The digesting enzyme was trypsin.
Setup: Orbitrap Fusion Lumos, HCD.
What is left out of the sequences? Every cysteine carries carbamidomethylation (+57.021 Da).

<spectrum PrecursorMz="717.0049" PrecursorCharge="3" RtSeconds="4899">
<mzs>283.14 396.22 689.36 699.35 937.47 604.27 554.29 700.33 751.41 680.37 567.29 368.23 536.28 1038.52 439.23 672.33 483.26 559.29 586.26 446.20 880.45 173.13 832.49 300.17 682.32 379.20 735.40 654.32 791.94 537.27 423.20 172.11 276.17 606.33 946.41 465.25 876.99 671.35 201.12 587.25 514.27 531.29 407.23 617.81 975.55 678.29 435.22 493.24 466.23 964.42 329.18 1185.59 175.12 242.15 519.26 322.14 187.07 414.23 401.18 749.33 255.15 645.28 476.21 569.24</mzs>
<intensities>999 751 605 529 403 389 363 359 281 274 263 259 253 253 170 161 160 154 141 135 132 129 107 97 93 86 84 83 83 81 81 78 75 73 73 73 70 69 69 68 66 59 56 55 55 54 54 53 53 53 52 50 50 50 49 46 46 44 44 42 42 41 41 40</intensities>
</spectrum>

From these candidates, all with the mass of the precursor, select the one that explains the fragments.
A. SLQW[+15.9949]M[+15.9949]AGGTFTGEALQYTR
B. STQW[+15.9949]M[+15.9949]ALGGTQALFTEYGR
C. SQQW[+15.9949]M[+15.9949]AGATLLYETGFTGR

Best fit: A

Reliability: 90%
Ions assigned: 173.13 [a2] | 175.12 [y1] | 201.12 [b2] | 276.17 [y2] | 329.18 [b3] | 439.23 [y3] | 567.29 [y4] | 672.33 [y12(2+)] | 678.29 [b5] | 680.37 [y5] | 749.33 [b6] | 751.41 [y6] | 880.45 [y7] | 937.47 [y8] | 946.41 [b9-H2O] | 964.42 [b9] | 1038.52 [y9] | 1185.59 [y10]